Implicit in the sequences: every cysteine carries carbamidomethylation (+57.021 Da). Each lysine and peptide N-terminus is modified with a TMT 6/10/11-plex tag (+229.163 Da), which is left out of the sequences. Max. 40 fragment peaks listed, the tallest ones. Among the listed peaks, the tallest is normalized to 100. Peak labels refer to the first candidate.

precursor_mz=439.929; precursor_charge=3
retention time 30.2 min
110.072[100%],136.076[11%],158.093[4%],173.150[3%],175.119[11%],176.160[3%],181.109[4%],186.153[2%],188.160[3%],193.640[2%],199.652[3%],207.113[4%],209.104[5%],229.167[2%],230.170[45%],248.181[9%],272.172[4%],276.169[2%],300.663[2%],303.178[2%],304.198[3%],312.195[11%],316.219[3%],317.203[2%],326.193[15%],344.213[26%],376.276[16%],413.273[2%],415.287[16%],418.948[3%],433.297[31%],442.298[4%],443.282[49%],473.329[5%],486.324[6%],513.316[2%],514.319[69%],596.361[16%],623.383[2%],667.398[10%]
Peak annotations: 110.072 immonium H | 136.076 immonium Y | 181.109 internal-AH-CO | 209.104 internal-AH | 230.170 intact tag | 316.219 a1 | 326.193 b4++ | 344.213 b1 | 376.276 y1 | 415.287 a2 | 433.297 y2 | 443.282 b2 | 486.324 a3 | 514.319 b3 | 596.361 y3 | 667.398 y4
Best match: NVAHAYGK (confidence 99%)
PTMs: only the fixed ones
Molecular formula: C54[13C]8H98N14[15N]2O15
Backbone bonds with an ion: 7 of 7
Termini: one end was not made by the enzyme

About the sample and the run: Digestion enzyme: trypsin. Spectra were acquired by HCD fragmentation; the instrument was Q Exactive HF.